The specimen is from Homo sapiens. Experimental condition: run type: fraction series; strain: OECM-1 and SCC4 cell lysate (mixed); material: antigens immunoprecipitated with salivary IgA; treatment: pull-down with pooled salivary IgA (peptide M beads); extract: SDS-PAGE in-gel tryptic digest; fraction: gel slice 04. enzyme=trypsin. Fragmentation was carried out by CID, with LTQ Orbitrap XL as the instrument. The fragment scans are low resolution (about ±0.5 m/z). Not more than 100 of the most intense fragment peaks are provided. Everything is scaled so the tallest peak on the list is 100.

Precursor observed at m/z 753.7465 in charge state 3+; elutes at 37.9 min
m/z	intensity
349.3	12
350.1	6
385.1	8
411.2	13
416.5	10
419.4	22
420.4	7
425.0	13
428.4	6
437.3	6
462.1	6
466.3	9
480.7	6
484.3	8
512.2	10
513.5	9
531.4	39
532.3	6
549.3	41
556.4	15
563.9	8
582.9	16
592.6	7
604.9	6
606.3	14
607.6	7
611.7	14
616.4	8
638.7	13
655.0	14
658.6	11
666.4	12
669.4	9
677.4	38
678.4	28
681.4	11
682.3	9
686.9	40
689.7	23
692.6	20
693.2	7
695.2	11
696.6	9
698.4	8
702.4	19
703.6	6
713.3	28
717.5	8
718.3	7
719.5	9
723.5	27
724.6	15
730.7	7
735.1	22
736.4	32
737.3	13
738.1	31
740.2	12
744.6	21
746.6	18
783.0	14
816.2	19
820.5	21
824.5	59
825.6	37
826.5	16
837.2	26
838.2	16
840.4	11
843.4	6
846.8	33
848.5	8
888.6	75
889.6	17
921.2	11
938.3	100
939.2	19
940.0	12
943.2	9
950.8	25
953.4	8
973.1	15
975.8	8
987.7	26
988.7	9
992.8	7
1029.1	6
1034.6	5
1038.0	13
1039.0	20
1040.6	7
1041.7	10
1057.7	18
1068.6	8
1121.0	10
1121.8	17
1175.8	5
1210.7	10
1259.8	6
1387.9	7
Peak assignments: 677.4 = y(5), 419.4 = y(6)++, 746.6 = y(14)++, 531.4 = y(15)+++, 824.5 = y(16)++, 888.6 = y(17)++, 938.3 = y(18)++, 987.7 = y(19)++, 1038.0 = y(20)++, 692.6 = y(20)+++, 484.3 = b(5), 669.4 = b(7), 953.4 = b(11), 1040.6 = b(12), 1210.7 = b(14), 840.4 = b(18)++, 1029.1 = y(20)-H2O++, 466.3 = b(5)-H2O
Sequence: SPTVVKGVAGGSVAVLC(cam)PYNRK - 99%
Matched intensity: 30%
Bonds covered: 13 of 21
Protein's organism: Homo sapiens
Order taken from the database: S1-P2, A9-G11, V13-A14, V15-L16, Y19-K22